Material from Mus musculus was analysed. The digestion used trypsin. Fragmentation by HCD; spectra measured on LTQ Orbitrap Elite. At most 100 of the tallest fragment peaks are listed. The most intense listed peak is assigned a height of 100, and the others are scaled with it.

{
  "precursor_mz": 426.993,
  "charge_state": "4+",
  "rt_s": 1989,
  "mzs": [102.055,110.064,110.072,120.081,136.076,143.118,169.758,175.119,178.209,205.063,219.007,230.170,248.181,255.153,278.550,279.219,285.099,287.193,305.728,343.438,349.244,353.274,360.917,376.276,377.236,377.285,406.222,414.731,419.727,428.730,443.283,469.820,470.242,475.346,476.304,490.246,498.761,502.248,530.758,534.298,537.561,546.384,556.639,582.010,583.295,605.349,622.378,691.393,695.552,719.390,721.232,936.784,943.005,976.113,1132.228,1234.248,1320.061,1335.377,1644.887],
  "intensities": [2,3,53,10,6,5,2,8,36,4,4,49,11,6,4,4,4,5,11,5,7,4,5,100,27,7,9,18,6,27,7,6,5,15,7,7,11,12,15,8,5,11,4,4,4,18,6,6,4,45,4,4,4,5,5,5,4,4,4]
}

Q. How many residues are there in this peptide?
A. Peptide length = 11 residues.

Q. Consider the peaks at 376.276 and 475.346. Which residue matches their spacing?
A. Spacing 99.070 -> valine (V), residue mass 99.068.

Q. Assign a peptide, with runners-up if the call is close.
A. [TMT6plex]-FVENHM[Oxidation]GVAVK[TMT6plex] (almost certain)

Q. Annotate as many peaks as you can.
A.
y(1) 376.276
immonium H 110.072
cleaved tag 230.170
b(4) 719.390
b(1) 377.236
b(5)++ 428.730
b(3) 605.349
b(7)++ 530.758
y(2) 475.346
b(6)++ 502.248
y(3) 546.384
immonium F 120.081
b(2) 476.304
a(1) 349.244
a(4) 691.393
b(5)-H2O++ 419.727
int(M[Oxidation]G) 205.063
immonium E 102.055

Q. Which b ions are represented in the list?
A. b1, b2, b3, b4, b5, b6 and b7.

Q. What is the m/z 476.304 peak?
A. The signal at m/z 476.304 corresponds to b(2), namely the first 2 residues (FV), charge 1+.

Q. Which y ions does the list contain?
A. y1, y2 and y3.